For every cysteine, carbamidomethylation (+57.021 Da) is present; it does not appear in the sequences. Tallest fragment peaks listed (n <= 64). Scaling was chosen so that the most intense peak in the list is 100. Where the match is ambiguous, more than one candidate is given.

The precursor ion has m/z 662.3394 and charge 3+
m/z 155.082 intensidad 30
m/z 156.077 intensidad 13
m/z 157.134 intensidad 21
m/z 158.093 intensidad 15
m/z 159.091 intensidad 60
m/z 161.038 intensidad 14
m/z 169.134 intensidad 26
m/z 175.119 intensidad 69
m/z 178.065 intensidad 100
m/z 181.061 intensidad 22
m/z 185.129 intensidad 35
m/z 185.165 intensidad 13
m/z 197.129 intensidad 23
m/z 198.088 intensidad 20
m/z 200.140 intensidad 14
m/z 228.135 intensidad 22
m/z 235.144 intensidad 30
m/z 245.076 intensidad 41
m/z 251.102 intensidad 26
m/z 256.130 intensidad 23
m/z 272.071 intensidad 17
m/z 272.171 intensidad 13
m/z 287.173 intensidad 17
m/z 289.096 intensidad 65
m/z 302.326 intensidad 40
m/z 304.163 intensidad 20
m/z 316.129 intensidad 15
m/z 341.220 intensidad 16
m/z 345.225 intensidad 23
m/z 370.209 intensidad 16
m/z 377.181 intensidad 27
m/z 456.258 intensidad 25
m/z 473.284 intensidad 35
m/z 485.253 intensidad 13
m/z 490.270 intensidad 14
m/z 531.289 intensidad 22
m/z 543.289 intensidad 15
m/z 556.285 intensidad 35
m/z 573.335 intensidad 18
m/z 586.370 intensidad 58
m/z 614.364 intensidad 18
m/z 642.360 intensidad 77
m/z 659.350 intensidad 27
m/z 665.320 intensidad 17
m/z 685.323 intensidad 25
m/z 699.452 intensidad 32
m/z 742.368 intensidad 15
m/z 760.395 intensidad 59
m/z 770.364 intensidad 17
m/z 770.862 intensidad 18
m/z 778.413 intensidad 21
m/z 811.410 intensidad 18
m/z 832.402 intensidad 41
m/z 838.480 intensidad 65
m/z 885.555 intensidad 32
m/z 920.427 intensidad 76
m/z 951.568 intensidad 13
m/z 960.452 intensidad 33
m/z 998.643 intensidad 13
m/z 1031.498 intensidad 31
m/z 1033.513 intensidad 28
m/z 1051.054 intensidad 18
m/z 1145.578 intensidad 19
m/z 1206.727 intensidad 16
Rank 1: YVNLLVSYLCTQENLR
Confidence in the match: 90%
Modified residues: only the fixed ones
Elemental formula: C88H141N23O27S
Calculated mass: 1984.0088 Da
Mass error: -6.3 ppm
Intensity explained: 20%
Backbone bonds with an ion: 8 of 15
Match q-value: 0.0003
Order taken from the database: Y1-N3, L5-Y8, E13-L15
Labelled peaks:
y1-NH3: 158.09
y1: 175.12
a2: 235.14
b3: 377.18
b4: 490.27
y4: 531.29
y5: 659.35
y6: 760.40
y7: 920.43
y8: 1033.51

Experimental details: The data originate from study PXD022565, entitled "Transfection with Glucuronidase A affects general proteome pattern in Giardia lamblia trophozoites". Sample: Giardia duodenalis assemblage B. The study tests how stable transfection with a plasmid expressing a foreign gene (E. coli glucuronidase A, GusA, with a puromycin resistance marker) changes the whole proteome of Giardia lamblia WBC6 trophozoites. Untransfected and GusA-transfected trophozoites were compared by label-free shotgun proteomics with three biological replicates each and three repeat injections. Experimental condition: strain: WBC6; material: trophozoites; genotype: wild type (untransfected); medium: modified TYI-S-33. Digestion enzyme: trypsin. Peptides were fragmented with HCD and the spectra were recorded on Q Exactive HF.